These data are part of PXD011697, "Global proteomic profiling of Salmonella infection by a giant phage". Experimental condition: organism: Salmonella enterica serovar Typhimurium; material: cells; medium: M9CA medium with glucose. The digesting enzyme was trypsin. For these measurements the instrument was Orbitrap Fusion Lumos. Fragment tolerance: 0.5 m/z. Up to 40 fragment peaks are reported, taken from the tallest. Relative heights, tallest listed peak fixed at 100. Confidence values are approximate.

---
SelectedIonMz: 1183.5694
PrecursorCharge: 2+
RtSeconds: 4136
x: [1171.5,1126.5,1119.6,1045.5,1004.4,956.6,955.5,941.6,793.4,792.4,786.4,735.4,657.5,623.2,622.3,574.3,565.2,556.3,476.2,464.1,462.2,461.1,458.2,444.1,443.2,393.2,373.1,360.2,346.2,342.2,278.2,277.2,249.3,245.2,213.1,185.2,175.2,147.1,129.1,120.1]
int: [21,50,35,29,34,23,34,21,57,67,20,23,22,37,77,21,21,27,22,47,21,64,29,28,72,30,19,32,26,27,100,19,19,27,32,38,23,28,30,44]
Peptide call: DPFTLTEHDNKLYGLGTADMK
How sure: 99%
Next best: none in contention
Mods: none; Mass error: -0.7 ppm; Share of listed intensity explained: 77%; Observed mass: 2365.124 Da; Residues whose order the peaks leave open: T6-H8, D9-L12
Peak annotations:
120.1	immonium F
129.1	y1-H2O
147.1	y1
185.2	a2
213.1	b2
278.2	y2
342.2	b3-H2O
360.2	b3
393.2	y3
443.2	b4-H2O
444.1	b4-H2O 13C
461.1	b4
462.2	b4 13C
464.1	y4
556.3	b5-H2O
565.2	y5
574.3	b5
622.3	y6
623.2	y6 13C
657.5	b6-H2O
735.4	y7
786.4	b7-H2O
792.4	y8
941.6	b8
955.5	y9
956.6	y9 13C
1004.4	y18²⁺
1126.5	y20²⁺